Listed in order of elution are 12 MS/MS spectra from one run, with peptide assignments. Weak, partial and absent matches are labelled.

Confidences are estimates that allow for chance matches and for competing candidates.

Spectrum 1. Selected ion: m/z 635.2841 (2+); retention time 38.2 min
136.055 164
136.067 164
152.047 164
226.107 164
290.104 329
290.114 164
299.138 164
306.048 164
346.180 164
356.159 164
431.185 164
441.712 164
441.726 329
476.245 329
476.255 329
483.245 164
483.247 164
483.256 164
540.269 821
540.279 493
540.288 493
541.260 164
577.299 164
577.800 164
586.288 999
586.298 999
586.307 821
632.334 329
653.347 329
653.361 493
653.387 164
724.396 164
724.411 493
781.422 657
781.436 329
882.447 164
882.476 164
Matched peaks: 346.18 is y3 +NGR; 483.25 is y4 +H; 540.27 is y5 +G; 653.35 is y6 +L; 724.40 is y7 +A; 781.42 is y8 +G; 882.45 is y9 +T; 441.73 is y9++; 476.25 is y10-H3PO4++; 290.11 is b3-H3PO4; 586.29 is prec-H3PO4++
ID: YGS[Phospho]TGALGHNGR, probability 98%
Modifications: phosphorylation on S3
Calculated mass: 1268.5299 Da
Error: +18.7 ppm
Bonds covered: 7 of 11
Organism: Chlamydomonas reinhardtii

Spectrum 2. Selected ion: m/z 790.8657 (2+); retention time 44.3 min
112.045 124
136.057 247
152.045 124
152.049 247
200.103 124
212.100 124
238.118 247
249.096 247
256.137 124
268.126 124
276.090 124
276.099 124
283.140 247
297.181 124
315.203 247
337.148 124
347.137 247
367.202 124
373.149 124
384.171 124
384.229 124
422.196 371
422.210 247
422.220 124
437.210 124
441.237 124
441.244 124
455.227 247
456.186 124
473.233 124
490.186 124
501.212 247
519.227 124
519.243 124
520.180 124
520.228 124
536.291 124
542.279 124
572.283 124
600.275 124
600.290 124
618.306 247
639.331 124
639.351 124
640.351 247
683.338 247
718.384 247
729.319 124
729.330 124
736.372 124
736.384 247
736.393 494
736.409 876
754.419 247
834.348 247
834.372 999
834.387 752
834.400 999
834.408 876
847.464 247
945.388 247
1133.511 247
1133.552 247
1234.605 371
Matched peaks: 315.20 is y3 +PAK; 834.37 is y8; 1133.51 is y11 +AVE; 200.10 is b3 +GAA; 347.14 is b4 +M[Oxidation]; 519.23 is b6 +TA; 384.23 is y4-H3PO4; 441.24 is y5-H3PO4; 639.35 is y7-H3PO4; 736.39 is y8-H3PO4; 283.14 is b4-CH4SO; 455.23 is b6-CH4SO; 501.21 is b6-H2O; 600.28 is b7-H2O; 683.34 is b8-CH4SO; 729.32 is b8-H2O; 520.18 is int PPTGS[Phospho]
ID: GAAM[Oxidation]TAVEPPTGS[Phospho]PAK, probability 98%
Modifications: oxidation on M4 and phosphorylation on S13
Calculated mass: 1579.6953 Da
Error: +13.6 ppm
Bonds covered: 6 of 15
Organism: Chlamydomonas reinhardtii

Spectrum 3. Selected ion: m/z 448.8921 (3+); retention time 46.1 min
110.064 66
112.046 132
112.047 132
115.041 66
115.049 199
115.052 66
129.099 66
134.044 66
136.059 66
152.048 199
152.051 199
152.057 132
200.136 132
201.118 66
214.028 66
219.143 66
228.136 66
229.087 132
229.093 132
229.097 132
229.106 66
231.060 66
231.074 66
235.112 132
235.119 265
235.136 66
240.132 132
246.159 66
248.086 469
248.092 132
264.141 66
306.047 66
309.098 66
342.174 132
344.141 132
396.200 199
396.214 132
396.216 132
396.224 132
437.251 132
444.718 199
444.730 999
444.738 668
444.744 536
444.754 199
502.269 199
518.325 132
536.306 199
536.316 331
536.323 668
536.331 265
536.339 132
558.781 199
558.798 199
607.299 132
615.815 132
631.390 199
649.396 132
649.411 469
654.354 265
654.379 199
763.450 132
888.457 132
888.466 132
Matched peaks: 654.35 is y6; 396.20 is y7++ +H; 888.46 is y8 +P; 444.73 is y8++; 558.78 is y10++ +ID; 615.82 is y11++ +N; 115.05 is b2 +GG; 229.09 is b3 +N; 342.17 is b4 +I; 607.30 is y11-NH3++
ID: GGNIDPHATFSTK, probability 99%
Modifications: none
Calculated mass: 1343.6470 Da
Error: +5.6 ppm
Bonds covered: 6 of 12
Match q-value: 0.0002
Organism: Chlamydomonas reinhardtii

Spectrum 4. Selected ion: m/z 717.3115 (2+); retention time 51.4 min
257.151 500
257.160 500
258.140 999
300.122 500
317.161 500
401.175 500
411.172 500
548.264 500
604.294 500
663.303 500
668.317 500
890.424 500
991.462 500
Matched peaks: 548.26 is y5; 663.30 is y6 +D; 890.42 is y8 +NL; 991.46 is y9 +T; 257.16 is y2-H2O; 258.14 is y2-NH3; 604.29 is y11-H3PO4++; 668.32 is prec-H3PO4++
ID: AGS[Phospho]FTNLDGTDQK, probability 90%
Modifications: phosphorylation on S3
Calculated mass: 1432.5872 Da
Error: +14.8 ppm
Bonds covered: 4 of 12
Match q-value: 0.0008
Organism: Chlamydomonas reinhardtii

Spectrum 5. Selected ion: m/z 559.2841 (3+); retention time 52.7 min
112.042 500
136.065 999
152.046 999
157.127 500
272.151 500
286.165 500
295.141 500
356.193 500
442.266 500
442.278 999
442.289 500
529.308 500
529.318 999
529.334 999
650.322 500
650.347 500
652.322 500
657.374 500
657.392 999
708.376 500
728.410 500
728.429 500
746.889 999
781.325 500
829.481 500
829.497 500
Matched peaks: 442.28 is y4; 529.31 is y5 +S; 657.37 is y6 +Q; 728.41 is y7 +A; 356.19 is b5; 650.32 is b8-H3PO4
ID: AAAAAS[Phospho]PQVTAQSPLGR, probability 75%; or AAAAASPQVT[Phospho]AQSPLGR, probability 10%
Organism: Chlamydomonas reinhardtii

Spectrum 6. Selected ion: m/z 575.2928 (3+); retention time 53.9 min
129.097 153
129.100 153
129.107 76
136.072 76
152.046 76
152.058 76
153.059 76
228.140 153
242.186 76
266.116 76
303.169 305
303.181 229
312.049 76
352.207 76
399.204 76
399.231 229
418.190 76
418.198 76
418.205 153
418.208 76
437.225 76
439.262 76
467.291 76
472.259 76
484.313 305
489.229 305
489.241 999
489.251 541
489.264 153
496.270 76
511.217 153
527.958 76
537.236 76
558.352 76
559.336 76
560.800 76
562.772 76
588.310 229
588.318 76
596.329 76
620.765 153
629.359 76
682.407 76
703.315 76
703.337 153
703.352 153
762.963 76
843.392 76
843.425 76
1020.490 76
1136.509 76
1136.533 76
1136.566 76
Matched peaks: 303.18 is y3 +GAR; 418.21 is y4 +D; 489.24 is y5 +A; 588.31 is y6 +V; 703.34 is y7 +D; 620.77 is y12++; 242.19 is b2 +IK; 484.31 is b4 +LE; 682.41 is b6 +PT; 1136.53 is b10; 843.39 is y9-H3PO4; 467.29 is b4-NH3
ID: IKLEPTTS[Phospho]ADVADGAR, probability 80%; or IKLEPTT[Phospho]SADVADGAR, probability 15%
Organism: Chlamydomonas reinhardtii

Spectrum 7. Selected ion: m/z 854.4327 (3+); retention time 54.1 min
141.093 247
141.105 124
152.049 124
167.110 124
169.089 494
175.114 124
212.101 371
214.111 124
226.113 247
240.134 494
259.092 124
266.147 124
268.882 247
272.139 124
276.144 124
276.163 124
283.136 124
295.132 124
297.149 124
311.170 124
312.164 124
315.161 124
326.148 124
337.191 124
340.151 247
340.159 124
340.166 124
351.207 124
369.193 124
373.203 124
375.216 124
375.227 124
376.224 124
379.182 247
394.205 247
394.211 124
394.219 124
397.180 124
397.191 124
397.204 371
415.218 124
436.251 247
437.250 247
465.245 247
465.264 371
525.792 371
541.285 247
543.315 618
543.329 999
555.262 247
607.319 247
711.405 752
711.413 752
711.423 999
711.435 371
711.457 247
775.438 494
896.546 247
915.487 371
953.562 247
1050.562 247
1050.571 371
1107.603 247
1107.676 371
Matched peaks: 375.23 is y3 +VEK; 543.32 is y5 +PA; 711.41 is y7 +PA; 1050.56 is y12; 525.79 is y12++; 240.13 is b3 +APA; 337.19 is b4 +P; 394.21 is b5 +G; 465.25 is b6 +A; 141.11 is a2; 437.25 is a6
ID: APAPGAPAAAAS[Phospho]PSVSAGPGGGAPAPAVEK, probability 65%; or APAPGAPAAAASPSVS[Phospho]AGPGGGAPAPAVEK, probability 15%; or APAPGAPAAAASPS[Phospho]VSAGPGGGAPAPAVEK, probability 10%
Organism: Chlamydomonas reinhardtii

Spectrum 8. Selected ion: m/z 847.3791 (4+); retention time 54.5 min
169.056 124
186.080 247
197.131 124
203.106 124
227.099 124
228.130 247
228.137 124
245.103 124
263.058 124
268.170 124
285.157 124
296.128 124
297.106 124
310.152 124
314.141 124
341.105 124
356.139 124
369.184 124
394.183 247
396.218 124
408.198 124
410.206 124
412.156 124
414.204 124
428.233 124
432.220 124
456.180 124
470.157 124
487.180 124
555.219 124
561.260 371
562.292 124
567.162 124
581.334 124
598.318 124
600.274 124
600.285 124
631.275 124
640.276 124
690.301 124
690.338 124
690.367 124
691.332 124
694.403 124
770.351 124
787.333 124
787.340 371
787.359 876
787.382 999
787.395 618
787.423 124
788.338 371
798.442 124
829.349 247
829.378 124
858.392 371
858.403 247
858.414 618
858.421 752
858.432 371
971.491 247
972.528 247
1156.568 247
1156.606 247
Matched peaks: 432.22 is y3 +QER; 561.26 is y4 +E; 690.30 is y5 +E; 787.36 is y6 +P; 394.18 is y6++; 858.39 is y7 +A; 971.49 is y8 +L; 1156.57 is y10 +GQ; 228.14 is b2 +LN; 285.16 is b3 +G; 414.20 is b4 +E; 600.27 is b6 +GE
ID: LNGEGEGGDEQDM[Oxidation]EGGDEPAVQGQLAPEEQER, probability 90%
Modifications: oxidation on M13
Calculated mass: 3385.4124 Da
Error: +22.1 ppm
Bonds covered: 11 of 31
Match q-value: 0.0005
Organism: Chlamydomonas reinhardtii

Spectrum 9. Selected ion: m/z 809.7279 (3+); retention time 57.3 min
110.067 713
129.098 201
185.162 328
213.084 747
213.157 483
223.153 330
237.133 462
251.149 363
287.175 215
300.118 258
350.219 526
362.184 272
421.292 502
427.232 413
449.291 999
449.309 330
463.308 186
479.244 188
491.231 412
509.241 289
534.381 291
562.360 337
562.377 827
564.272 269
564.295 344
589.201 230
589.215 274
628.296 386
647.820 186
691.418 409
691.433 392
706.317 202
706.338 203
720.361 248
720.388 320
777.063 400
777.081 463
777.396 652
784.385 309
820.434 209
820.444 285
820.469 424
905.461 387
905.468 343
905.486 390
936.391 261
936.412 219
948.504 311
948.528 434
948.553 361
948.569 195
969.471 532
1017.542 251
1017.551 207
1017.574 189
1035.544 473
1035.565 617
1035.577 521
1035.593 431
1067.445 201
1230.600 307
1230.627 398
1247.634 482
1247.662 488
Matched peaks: 589.20 is y5; 1067.45 is y10; 213.16 is b2 +VL; 449.29 is b4 +VH; 562.38 is b5 +I; 691.42 is b6 +E; 820.44 is b7 +E; 948.50 is b8 +Q; 1035.54 is b9 +S; 1247.63 is b11 +PD; 287.18 is y3-H3PO4; 491.23 is y5-H3PO4; 628.30 is y6-H3PO4; 784.39 is y8-H3PO4; 969.47 is y10-H3PO4; 647.82 is y13-H3PO4++; 1017.54 is b9-H2O; 1230.60 is b11-NH3; 185.16 is a2; 421.29 is a4; 534.38 is a5; 777.06 is prec-H3PO4+++; 300.12 is int SPD; 350.22 is int LVH; 777.40 is prec-H3PO4+++ isotope
ID: VLVHIEEQSPDIGQGVHGM[Oxidation]GT[Phospho]K, probability 99%
Modifications: oxidation on M19 and phosphorylation on T21
Calculated mass: 2426.1301 Da
Error: +13.1 ppm
Bonds covered: 10 of 21
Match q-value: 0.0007
Organism: Chlamydomonas reinhardtii

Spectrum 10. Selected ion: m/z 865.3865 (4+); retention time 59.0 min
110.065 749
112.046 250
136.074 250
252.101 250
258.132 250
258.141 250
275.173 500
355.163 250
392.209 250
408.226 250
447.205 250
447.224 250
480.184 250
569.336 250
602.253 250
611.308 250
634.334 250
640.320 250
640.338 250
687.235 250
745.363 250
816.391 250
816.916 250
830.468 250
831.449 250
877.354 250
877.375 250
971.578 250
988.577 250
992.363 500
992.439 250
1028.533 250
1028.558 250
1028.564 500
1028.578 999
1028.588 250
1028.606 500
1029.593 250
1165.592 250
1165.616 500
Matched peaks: 275.17 is y2 +QK; 447.22 is y4 +GD; 877.35 is y8; 992.36 is y9 +D; 745.36 is b6; 1028.56 is b9 +LLG; 1165.62 is b10 +H; 640.34 is b11++ +N; 831.45 is b15++; 258.14 is y2-NH3; 602.25 is y6-NH3; 355.16 is int PEQ; 136.07 is Imm-Y
ID: YARPEQLLGHNPVSVNNKS[Phospho]S[Phospho]DDEEGDGDQK, probability 70%; or YARPEQLLGHNPVS[Phospho]VNNKS[Phospho]SDDEEGDGDQK, probability 10%; or YARPEQLLGHNPVS[Phospho]VNNKSS[Phospho]DDEEGDGDQK, probability 10%
Organism: Chlamydomonas reinhardtii

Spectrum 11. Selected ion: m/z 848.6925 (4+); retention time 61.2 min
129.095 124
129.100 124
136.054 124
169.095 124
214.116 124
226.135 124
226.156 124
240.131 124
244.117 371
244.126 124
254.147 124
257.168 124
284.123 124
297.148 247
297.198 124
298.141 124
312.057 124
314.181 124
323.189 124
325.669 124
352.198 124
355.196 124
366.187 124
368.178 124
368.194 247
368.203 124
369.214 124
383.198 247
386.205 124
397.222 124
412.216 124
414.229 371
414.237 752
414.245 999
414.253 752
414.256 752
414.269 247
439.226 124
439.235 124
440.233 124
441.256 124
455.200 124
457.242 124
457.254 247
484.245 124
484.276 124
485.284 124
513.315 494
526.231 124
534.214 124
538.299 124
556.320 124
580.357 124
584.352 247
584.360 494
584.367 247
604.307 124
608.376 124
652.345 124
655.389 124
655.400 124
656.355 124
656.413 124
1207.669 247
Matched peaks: 414.25 is y4; 513.32 is y5 +V; 584.35 is y6 +A; 655.39 is y7 +A; 244.13 is b3 +TAA; 386.21 is b5 +AA; 457.24 is b6 +A; 397.22 is y4-NH3; 484.25 is y11-H3PO4++; 368.19 is b5-H2O; 439.23 is b6-H2O; 538.30 is b7-H2O; 298.14 is int EPA; 355.20 is int TPGV; 369.21 is int GITP
ID: TAAAAAVGSGAAAKPAPAGITPGVEPAAGS[Phospho]DAAAVPAAR, probability 25%; or TAAAAAVGSGAAAKPAPAGIT[Phospho]PGVEPAAGSDAAAVPAAR, probability 20%; or TAAAAAVGS[Phospho]GAAAKPAPAGITPGVEPAAGSDAAAVPAAR, probability 10%

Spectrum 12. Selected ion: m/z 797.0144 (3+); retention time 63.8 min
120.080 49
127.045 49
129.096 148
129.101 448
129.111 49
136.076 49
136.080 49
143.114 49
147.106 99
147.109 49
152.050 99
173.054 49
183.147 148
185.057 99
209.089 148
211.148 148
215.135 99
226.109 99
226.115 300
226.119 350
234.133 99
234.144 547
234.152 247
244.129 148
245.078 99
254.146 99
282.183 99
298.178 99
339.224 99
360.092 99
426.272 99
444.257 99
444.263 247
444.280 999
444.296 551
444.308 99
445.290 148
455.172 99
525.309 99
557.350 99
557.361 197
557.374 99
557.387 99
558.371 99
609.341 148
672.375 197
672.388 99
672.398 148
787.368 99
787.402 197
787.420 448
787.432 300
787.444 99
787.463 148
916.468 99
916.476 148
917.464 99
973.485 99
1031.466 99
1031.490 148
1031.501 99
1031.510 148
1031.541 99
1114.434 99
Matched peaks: 234.14 is y2 +SK; 444.28 is y4 +PL; 557.36 is y5 +L; 672.39 is y6 +D; 787.42 is y7 +D; 916.47 is y8 +E; 1031.49 is y9 +D; 244.13 is b2 +DK; 525.31 is b5 +PLA; 129.10 is y1-H2O; 426.27 is y4-H2O; 226.12 is b2-H2O; 254.15 is b5-H2O++; 282.18 is int PLA; 298.18 is int PLS; 136.08 is Imm-Y; 917.46 is y8 isotope
ID: DKPLAT[Phospho]YSDDGDDEDDLPLSK, probability 45%; or DKPLATYS[Phospho]DDGDDEDDLPLSK, probability 30%; or DKPLATY[Phospho]SDDGDDEDDLPLSK, probability 15%
Organism: Chlamydomonas reinhardtii

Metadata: Taxon: Chlamydomonas reinhardtii. Digestion: trypsin. Instrument = TripleTOF 5600.